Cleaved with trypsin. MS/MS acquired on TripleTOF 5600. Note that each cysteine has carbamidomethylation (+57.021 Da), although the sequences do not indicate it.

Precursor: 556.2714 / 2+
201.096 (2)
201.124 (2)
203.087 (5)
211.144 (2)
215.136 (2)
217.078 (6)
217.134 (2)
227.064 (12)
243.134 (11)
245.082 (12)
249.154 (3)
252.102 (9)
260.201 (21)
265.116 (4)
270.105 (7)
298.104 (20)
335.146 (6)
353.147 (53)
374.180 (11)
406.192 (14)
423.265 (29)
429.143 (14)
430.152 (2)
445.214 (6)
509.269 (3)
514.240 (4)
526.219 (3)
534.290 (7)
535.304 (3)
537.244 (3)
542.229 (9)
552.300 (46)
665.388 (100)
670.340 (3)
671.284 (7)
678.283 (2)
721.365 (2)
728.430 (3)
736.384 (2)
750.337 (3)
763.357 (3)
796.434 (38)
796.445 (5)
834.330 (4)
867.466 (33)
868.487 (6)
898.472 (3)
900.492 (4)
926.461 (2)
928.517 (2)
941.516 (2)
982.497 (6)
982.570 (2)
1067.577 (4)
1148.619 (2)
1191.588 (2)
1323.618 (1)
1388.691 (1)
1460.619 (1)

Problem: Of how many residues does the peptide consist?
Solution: 9 residues long.

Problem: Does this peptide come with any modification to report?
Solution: None.

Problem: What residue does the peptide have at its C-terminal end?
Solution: Lysine [K].

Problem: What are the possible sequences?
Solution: EDAMLEYLK
Certainty: secure

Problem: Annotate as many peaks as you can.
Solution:
| m/z | ion |
|---|---|
| 203.087 | internal AM |
| 217.078 | a2 |
| 227.064 | b2-H2O |
| 243.134 | internal LE |
| 245.082 | b2 |
| 260.201 | y2 |
| 298.104 | b3-H2O |
| 423.265 | y3 |
| 429.143 | b4-H2O |
| 445.214 | internal AMLE |
| 534.290 | y4-H2O |
| 537.244 | internal MLEY |
| 542.229 | b5-H2O |
| 552.300 | y4 |
| 665.388 | y5 |
| 671.284 | b6-H2O |
| 796.434 | y6 |
| 834.330 | b7-H2O |
| 867.466 | y7 |
| 982.497 | y8 |

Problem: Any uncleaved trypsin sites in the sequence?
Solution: Missed cleavages: none.

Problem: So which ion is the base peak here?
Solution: The signal at m/z 665.388 is annotated y5: the last 5 residues (LEYLK), charge 1+.

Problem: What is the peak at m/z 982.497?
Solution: Peak at m/z 982.497, assigned y8: the last 8 residues (DAMLEYLK), charge 1+.

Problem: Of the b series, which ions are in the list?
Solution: b2.